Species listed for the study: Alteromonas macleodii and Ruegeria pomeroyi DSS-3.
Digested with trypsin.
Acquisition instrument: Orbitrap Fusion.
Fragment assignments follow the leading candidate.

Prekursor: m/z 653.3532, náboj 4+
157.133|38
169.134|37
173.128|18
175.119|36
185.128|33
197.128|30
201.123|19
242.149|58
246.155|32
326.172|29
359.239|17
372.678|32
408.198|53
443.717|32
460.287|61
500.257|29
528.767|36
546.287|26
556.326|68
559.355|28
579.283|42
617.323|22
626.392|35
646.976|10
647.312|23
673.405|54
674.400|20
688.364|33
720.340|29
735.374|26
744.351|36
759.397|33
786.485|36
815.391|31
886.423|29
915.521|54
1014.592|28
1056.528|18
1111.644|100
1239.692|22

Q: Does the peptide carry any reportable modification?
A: None to report.

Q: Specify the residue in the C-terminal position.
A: Arginine, R.

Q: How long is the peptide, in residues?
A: Its length is 27 residues.

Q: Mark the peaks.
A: int(AL-28) 157.133, int(PV-28) 169.134, int(VT-28) 173.128, y1 175.119, int(AL) 185.128, int(PV) 197.128, int(VT) 201.123, b2 242.149, int(PVE) 326.172, y3 359.239, y4 460.287, y10(2+) 556.326, y5 559.355, y6 673.405, b8 744.351, y7 786.485, b9 815.391, b10 886.423, y8 915.521, y9 1014.592, b12 1056.528, y10 1111.644, y12 1239.692

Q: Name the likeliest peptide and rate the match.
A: IQASSDAAAALGMLAGAPVELNVTALR (prob. 0.99)

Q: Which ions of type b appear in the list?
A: b2, b8, b9, b10 and b12.

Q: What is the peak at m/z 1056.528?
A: The annotation at m/z 1056.528 is b12, which stands for the first 12 residues (IQASSDAAAALG), charge 1+.